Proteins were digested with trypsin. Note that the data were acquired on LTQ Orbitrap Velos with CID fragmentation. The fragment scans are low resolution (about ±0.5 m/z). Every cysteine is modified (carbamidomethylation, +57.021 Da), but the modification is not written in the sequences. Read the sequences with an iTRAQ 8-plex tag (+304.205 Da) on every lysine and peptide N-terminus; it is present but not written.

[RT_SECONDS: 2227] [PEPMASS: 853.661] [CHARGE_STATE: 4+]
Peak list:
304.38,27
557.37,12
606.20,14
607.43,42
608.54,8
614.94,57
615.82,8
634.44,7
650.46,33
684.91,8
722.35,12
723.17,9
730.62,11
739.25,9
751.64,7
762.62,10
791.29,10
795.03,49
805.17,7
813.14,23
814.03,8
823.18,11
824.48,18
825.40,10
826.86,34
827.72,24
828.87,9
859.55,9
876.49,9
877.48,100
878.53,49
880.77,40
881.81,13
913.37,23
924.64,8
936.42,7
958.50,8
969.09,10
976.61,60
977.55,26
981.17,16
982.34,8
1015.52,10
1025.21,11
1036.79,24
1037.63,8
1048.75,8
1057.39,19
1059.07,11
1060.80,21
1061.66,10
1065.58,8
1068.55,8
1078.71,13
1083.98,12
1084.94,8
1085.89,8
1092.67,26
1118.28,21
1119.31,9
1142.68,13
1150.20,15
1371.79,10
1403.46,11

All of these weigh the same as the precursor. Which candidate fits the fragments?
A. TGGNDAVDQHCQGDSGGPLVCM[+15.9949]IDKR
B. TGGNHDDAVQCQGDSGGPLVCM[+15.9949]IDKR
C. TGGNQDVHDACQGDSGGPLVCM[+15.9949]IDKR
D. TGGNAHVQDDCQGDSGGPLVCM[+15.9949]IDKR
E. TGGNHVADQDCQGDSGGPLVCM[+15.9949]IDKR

Choice C (TGGNQDVHDACQGDSGGPLVCM[+15.9949]IDKR). Matched b and y ion counts: 18 for A, 18 for B, 24 for C, 19 for D and 19 for E.

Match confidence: secure
Peak assignments: y2++ at 304.38, b8++ at 557.37, y2 at 607.43, y2 isotope at 608.54, b9++ at 614.94, b4 at 634.44, b10++ at 650.46, y3 at 722.35, b11++ at 730.62, b5 at 762.62, b13++ at 823.18, y12++ at 826.86, b6-H2O at 859.55, b6 at 877.48, b6 isotope at 878.53, b14++ at 880.77, y14++ at 913.37, b7-H2O at 958.50, b7 at 976.61, b7 isotope at 977.55, b17++ at 981.17, y16++ at 1057.39, y17++ at 1092.67, y6 at 1142.68, y18++ at 1150.20, b24++ at 1403.46